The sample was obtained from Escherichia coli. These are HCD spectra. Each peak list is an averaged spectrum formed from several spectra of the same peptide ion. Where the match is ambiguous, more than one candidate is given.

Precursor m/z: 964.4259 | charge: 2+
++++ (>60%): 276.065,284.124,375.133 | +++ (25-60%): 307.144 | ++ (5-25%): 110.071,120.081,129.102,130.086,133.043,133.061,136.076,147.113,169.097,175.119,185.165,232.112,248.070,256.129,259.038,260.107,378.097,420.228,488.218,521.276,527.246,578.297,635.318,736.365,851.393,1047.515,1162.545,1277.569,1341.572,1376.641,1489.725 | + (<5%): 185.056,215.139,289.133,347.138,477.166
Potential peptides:
1. DC[+57.0215]VLVDDM[+15.9949]IDTGGTLC[+57.0215]K, 99%
Mods: carbamidomethylation on C2, oxidation on M8 and carbamidomethylation on C16; Elemental formula: C77H130N20O31S3; Calculated monoisotopic mass: 1926.8373 Da; Intensity explained: 72%; Cleavages seen: 12 of 16; Order not shown by the fragments: D1-C2, D6-I9
Peak assignments:
mz,ion
147.113,y1
307.144,y2
420.228,y3
521.276,y4
578.297,y5
635.318,y6
736.365,y7
851.393,y8
1341.572,y12
276.065,b2
375.133,b3
488.218,b4
129.102,y1-H2O
130.086,y1-NH3
289.133,y2-H2O
1047.515,y10-CH4SO
1162.545,y11-CH4SO
1277.569,y12-CH4SO
1376.641,y13-CH4SO
1489.725,y14-CH4SO
248.070,a2
347.138,a3
215.139,int. TL
232.112,int. C[+57.0215]V-CO
260.107,int. C[+57.0215]V
378.097,int. DDM[+15.9949]
477.166,int. VDDM[+15.9949]
133.043,imm. C(cam)